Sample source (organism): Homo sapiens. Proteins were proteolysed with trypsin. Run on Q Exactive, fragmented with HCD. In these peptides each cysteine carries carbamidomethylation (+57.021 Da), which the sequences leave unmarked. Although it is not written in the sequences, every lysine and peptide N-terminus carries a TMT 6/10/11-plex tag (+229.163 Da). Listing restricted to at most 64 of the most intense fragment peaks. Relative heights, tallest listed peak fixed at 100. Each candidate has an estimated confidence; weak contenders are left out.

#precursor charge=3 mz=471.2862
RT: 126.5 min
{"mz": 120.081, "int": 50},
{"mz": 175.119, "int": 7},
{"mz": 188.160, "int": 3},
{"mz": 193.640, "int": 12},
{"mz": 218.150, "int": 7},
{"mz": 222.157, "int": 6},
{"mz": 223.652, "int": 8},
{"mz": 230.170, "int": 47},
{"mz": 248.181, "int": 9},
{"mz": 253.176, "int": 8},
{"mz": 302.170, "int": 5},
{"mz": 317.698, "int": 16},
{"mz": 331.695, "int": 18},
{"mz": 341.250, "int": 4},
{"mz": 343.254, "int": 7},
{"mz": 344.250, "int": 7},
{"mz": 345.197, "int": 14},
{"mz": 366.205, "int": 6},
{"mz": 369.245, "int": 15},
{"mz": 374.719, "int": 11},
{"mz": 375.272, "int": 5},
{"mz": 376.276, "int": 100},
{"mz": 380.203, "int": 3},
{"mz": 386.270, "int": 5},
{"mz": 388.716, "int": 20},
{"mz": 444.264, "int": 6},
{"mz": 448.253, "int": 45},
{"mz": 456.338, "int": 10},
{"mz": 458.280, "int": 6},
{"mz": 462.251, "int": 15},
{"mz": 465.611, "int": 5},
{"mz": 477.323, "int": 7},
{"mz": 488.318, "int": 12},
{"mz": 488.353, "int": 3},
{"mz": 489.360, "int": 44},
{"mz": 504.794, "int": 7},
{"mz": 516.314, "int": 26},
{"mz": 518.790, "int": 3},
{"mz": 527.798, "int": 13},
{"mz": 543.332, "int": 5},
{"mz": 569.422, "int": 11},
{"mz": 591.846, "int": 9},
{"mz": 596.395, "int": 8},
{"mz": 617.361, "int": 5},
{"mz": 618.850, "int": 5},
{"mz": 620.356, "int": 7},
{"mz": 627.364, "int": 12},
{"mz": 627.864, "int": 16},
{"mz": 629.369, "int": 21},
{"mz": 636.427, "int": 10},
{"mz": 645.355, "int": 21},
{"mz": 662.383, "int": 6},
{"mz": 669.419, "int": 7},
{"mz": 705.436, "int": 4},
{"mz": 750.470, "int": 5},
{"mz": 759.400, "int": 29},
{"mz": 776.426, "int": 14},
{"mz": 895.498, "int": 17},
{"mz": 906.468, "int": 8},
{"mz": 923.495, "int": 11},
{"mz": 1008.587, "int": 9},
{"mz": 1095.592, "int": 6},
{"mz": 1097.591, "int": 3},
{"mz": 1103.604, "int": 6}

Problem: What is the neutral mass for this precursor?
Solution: By the relation M = (m/z − 1.00728) × 3, M is 1410.837 Da.

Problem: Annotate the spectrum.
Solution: 376.276 = y1 +K | 489.360 = y2 +I | 636.427 = y3 +F | 750.470 = y4 +N | 386.270 = b1 +R | 193.640 = b1++ | 662.383 = b3 +FE | 331.695 = b3++ | 776.426 = b4 +N | 388.716 = b4++ | 923.495 = b5 +F | 462.251 = b5++ | 518.790 = b6++ +I | 504.794 = y6-H2O++ | 516.314 = b2-NH3 | 645.355 = b3-NH3 | 759.400 = b4-NH3 | 380.203 = b4-NH3++ | 906.468 = b5-NH3 | 895.498 = a5 | 465.611 = prec-NH3+++ | 120.081 = imm. F | 230.170 = tag ion

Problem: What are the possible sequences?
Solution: RFENFIK - 99%

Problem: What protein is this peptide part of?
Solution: Mitochondrial ribonuclease P catalytic subunit (PRORP, O15091), residues 393 to 399.

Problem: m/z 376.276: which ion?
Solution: Assignment for m/z 376.276: y1, i.e. the last residue (K), charge 1+.